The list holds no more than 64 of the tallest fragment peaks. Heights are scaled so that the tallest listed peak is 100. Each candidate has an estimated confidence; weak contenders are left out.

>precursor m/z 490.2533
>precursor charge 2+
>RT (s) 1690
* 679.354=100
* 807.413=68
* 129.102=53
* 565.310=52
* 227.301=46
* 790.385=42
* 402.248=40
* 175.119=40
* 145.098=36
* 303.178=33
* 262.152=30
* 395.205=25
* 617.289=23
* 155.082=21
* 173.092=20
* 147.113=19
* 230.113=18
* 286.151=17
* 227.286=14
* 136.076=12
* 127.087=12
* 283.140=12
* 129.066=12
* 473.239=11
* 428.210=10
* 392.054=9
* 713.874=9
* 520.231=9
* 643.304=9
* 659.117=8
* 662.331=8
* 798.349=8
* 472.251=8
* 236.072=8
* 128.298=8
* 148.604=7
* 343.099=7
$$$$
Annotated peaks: y1+ = 175.119; y2+ = 303.178; y3+ = 402.248; y4+ = 565.310; y5+ = 679.354; y6+ = 807.413; b2+ = 173.092; y2-NH3+ = 286.151; y5-NH3+ = 662.331; y6-NH3+ = 790.385; b2-H2O+ = 155.082; b3-H2O+ = 283.140; a2+ = 145.098; TQ internal = 230.113; imm. Y = 136.076
Suggested sequence: ATQNYVQR
Confidence: confident, 99%
Mods: none; Monoisotopic mass: 978.4883 Da; Precursor error: +3.8 ppm; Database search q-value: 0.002; Order not shown by the fragments: A1-T2

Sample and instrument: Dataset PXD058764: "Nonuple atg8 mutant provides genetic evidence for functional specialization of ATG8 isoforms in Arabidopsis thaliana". The specimen is from Arabidopsis thaliana. Recorded for this sample: strain: Col-0; material: seedlings, 7-day-old; extract: streptavidin pull-down of biotinylated proteins, on-bead trypsin digest. Peptides were produced with trypsin as the protease. The fragmentation method was HCD, and the measurements were made on Orbitrap Exploris 480.